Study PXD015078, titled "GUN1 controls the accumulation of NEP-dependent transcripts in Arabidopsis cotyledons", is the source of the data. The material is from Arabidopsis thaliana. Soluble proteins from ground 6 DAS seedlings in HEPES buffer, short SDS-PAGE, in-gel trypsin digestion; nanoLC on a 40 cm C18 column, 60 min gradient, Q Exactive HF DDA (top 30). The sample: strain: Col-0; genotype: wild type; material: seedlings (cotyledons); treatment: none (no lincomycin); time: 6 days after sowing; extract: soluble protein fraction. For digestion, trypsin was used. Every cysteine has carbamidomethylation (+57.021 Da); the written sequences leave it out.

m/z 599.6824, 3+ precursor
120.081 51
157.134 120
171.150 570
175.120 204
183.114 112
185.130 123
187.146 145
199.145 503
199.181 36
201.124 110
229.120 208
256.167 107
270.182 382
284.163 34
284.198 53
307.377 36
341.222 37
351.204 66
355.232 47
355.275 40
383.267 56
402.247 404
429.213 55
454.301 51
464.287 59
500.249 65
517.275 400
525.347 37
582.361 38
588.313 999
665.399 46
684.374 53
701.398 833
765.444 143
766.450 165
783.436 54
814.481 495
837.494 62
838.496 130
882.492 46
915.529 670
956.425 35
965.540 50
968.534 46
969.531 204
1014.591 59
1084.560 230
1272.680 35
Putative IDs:
1. VVALAAGSNVTLLADQVR (confidence 99%)
Formula: C78H137N23O25 | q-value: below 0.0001 | Order taken from the database: S8-N9, Q16-V17
Peak annotations:
mz,ion
588.31,y5
701.40,y6
915.53,y8
171.15,a2
199.15,b2
814.48,y7
402.25,y3
517.28,y4
270.18,b3
175.12,y1
185.13,internal AL
157.13,internal AL-CO
183.11,internal VT-H2O
201.12,internal VT
256.17,internal ALA
351.20,y6^2
500.25,y4-NH3
1014.59,y9
383.27,b4
783.44,b9
684.37,y6-NH3
284.20,internal VAL
454.30,b5
965.54,b11-H2O
582.36,b7
525.35,b6
1272.68,y12